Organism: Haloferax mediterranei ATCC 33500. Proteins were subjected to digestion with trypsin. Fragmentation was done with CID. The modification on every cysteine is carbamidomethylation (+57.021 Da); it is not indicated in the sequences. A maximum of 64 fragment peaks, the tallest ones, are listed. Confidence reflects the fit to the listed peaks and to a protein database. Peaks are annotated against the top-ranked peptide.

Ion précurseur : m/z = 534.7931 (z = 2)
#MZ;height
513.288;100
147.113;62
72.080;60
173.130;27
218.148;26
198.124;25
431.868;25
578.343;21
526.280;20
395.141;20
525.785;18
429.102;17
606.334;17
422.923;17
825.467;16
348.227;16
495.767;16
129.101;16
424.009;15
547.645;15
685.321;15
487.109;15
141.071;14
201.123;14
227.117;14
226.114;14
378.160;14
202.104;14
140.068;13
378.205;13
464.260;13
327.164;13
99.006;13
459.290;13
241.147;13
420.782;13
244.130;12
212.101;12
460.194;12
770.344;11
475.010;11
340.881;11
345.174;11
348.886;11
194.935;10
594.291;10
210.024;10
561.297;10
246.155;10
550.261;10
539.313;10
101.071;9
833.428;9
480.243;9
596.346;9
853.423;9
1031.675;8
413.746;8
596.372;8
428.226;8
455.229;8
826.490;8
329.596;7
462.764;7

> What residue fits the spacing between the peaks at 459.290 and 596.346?
Subtraction gives 137.056, which matches the residue mass of histidine (H) (137.059).

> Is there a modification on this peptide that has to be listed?
Yes. Modification entry: carbamylation on the N-terminus.

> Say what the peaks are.
  147.113 y1
  218.148 y2
  459.290 y4
  596.346 y5
  825.467 y7
  462.764 y8²⁺
  244.130 b2
  345.174 b3
  129.101 y1-H2O
  201.123 y2-NH3
  226.114 b2-H2O
  327.164 b3-H2O
  455.229 b4-H2O
  833.428 b7-H2O
  525.785 prec-H2O²⁺
  526.280 prec-NH3²⁺
  72.080 imm. V
  101.071 imm. Q

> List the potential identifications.
(carb)-TVTQHQLAK
Confidence: high, 90%
Could also be: nothing close

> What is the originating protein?
A-type ATP synthase subunit A (atpA, I3R1D1), residues 245 to 253.

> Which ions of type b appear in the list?
b2 and b3.

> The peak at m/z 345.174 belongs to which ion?
m/z 345.174 corresponds to b3, i.e. the first 3 residues (TVT), charge 1+.

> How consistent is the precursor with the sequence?
That is an error of -0.7 ppm, since the calculated m/z is 534.7935.